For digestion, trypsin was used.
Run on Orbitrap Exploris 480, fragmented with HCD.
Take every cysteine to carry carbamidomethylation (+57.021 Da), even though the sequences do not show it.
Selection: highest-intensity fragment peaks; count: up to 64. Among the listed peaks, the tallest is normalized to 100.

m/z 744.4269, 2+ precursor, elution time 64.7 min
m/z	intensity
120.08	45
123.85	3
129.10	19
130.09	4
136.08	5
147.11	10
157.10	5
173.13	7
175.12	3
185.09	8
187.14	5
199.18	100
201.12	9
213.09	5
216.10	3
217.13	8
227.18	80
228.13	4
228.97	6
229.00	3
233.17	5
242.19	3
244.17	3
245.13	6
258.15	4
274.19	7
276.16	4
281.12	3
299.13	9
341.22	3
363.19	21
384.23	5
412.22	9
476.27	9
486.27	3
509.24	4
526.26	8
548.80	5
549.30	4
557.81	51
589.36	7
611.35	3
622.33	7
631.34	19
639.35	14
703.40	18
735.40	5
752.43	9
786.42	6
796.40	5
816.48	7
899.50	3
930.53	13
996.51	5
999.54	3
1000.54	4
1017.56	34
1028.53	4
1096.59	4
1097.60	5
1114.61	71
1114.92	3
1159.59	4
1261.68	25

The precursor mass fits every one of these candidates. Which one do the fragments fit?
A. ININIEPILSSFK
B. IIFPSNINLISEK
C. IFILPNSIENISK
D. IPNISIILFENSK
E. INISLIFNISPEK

Option B: IIFPSNINLISEK.

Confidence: 95%
Lower-ranked matches: IIFPSNINLLSEK (5%)
Marked peaks for the leading candidate:
199.18  a2
227.18  b2
1114.61  y10
557.81  y10(2+)
120.08  F immonium
1017.56  y9
1261.68  y11
363.19  y3
631.34  y11(2+)
129.10  y1-H2O
703.40  y6
639.35  internal PSNINL
930.53  y8
147.11  y1
412.22  internal PSNI
201.12  internal IS
299.13  internal PSN
476.27  y4
526.26  internal PSNIN
217.13  internal FP-CO
185.09  internal PS
173.13  internal IS-CO
816.48  y7
589.36  y5
245.13  internal FP
157.10  internal PS-CO
548.80  y10-H2O(2+)
1097.60  y10-H2O iso1
228.13  internal NI
276.16  y2
130.09  y1-NH3
258.15  y2-H2O
549.30  y10-NH3(2+)
1096.59  y10-H2O
1000.54  y9-NH3
341.22  internal INL
899.50  b8
281.12  internal PSN-H2O
999.54  y9-H2O